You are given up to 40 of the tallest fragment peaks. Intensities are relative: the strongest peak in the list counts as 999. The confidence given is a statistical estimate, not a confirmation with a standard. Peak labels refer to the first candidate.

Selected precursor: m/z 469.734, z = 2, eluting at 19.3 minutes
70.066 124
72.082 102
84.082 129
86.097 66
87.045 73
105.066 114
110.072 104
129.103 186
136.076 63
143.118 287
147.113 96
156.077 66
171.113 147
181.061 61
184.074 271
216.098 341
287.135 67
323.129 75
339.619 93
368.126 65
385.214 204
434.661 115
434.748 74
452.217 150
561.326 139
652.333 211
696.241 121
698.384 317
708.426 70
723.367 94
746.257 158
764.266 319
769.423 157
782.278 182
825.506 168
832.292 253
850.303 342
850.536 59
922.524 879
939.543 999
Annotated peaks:
* 652.333 = y(6)+
* 723.367 = y(7)+ +A
* 216.098 = b(2)+ +SQ
* 287.135 = b(3)+ +A
* 70.066 = P immonium
* 84.082 = K-NH3 immonium
* 136.076 = Y immonium
Plausible peptides:
* SQAPTSGKY | 0.90
Intensity explained: 14%; Backbone bonds with an ion: 2 of 8; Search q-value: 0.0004; Source protein: Zinc finger protein ZFPM2 (ZFPM2, Q8WW38); Species: Homo sapiens; Neutral mass: 937.453 Da; Residues the ladder does not order: S1-Q2, P4-Y9

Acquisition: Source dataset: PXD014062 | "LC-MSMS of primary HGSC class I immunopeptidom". The material is from Homo sapiens. Survey of the MHC class I immunopeptidome of primary high-grade serous ovarian cancer tumors to find tumor-specific antigens, including those from non-exonic and aberrantly expressed sequences. Each tumor was analysed separately, with some tumors injected twice; there are no treatment or control groups. The sample: material: ovarian tumor tissue; clinical group: high-grade serous ovarian carcinoma; extract: MHC class I immunoprecipitated peptides (W6/32). Prep note: protease digestion skipped. These spectra were measured on Q Exactive HF.